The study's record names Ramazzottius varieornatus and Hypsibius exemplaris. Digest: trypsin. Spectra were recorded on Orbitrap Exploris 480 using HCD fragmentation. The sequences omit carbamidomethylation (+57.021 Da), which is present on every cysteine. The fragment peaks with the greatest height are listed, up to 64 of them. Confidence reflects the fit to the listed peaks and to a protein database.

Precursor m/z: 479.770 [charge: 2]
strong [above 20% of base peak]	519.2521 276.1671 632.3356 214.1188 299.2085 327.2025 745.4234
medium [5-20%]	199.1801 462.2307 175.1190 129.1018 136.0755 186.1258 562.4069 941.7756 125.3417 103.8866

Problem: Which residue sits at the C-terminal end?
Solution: R, arginine.

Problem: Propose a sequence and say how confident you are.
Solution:
1) GGVILGADTR: 0.99

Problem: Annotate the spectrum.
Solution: 175.12: y1, 276.17: y2, 462.23: y4, 519.25: y5, 632.34: y6, 745.42: y7, 214.12: b3, 327.20: b4, 186.13: a3, 299.21: a4

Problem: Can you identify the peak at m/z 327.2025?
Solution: The peak at m/z 327.2025 belongs to b4, i.e. the first 4 residues (GGVI), charge 1+.

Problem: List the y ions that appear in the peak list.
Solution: y1, y2, y4, y5, y6 and y7.